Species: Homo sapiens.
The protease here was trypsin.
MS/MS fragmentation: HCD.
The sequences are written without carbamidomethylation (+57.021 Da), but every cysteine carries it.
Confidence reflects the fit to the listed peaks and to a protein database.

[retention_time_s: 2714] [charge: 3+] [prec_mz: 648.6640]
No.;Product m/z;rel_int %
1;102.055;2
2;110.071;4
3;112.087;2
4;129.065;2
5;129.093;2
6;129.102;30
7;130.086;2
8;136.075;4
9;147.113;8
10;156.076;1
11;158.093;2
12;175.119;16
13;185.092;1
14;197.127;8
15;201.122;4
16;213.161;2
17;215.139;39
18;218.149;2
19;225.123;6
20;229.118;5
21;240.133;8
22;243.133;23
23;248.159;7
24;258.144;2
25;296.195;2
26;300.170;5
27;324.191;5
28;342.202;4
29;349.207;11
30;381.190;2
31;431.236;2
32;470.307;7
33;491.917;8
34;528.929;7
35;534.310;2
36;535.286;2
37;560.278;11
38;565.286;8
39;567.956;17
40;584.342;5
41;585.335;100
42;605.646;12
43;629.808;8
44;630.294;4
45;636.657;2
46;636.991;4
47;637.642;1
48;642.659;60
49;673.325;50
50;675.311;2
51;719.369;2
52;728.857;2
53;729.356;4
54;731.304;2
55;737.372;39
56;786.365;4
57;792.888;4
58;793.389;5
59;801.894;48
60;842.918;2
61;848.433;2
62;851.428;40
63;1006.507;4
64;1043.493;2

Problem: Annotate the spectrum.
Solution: y1 = 175.119 | y3 = 431.236 | y4 = 560.278 | y5 = 675.311 | y9++ = 565.286 | y10++ = 629.808 | y11++ = 673.325 | y12++ = 737.372 | y13++ = 801.894 | y14++ = 851.428 | y14+++ = 567.956 | y15+++ = 605.646 | b2 = 243.133 | b3 = 342.202 | b5++ = 300.170 | y1-NH3 = 158.093 | y12-NH3++ = 728.857 | y13-H2O++ = 792.888 | y14-NH3++ = 842.918 | b2-H2O = 225.123 | b3-H2O = 324.191 | a1 = 102.055 | a2 = 215.139 | precursor-H2O+++ = 642.659 | internal VE-CO = 201.122 | internal LV = 213.161 | internal VE = 229.118 | internal EK-H2O = 240.133 | internal EK = 258.144 | imm(R-NH3) = 112.087 | y13-H2O++ M+1 = 793.389

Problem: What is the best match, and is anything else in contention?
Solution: ELVEKSEAVRQDEQQR - 99%